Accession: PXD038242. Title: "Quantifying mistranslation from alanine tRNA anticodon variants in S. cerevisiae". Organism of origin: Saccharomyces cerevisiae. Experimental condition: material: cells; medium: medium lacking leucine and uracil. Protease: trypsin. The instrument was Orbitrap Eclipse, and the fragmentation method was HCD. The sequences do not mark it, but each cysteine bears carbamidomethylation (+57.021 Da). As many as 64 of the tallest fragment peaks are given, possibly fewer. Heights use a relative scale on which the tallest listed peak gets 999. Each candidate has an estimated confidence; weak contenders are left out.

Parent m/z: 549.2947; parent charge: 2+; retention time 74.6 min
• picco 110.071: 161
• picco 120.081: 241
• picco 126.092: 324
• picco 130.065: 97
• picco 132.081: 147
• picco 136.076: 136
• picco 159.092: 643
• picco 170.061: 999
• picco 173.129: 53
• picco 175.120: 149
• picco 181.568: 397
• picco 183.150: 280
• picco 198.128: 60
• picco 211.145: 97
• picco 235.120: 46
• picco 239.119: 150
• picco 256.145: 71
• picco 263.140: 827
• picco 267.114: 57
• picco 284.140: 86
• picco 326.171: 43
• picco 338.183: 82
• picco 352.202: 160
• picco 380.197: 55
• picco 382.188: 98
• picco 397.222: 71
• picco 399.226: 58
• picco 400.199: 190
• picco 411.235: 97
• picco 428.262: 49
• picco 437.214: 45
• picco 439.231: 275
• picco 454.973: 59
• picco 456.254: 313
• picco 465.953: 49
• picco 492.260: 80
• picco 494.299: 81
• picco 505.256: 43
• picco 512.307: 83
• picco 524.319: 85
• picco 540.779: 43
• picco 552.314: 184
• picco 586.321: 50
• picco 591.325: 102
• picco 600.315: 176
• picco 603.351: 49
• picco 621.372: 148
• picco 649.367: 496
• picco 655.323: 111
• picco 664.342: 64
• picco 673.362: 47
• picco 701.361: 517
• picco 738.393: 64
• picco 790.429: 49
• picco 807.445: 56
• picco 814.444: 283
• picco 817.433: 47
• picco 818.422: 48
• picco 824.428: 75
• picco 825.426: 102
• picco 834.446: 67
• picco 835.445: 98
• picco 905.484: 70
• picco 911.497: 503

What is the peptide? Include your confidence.
WPITSLHPF
How sure: 99%

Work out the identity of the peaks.
110.071  Imm-H
120.081  Imm-F
159.092  Imm-W
183.150  int(PI-CO)
211.145  int(PI)
235.120  int(HP)
256.145  a2
263.140  y2
284.140  b2
338.183  int(SLH)
382.188  y3-H2O
397.222  b3
399.226  int(PITS)
400.199  y3
439.231  int(TSLH)
456.254  y8 2+
512.307  int(PITSL)
540.779  parent-NH3 2+
600.315  y5
649.367  int(PITSLH)
701.361  y6
807.445  a7
814.444  y7
817.433  b7-H2O
835.445  b7
911.497  y8

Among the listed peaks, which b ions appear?
b2, b3 and b7.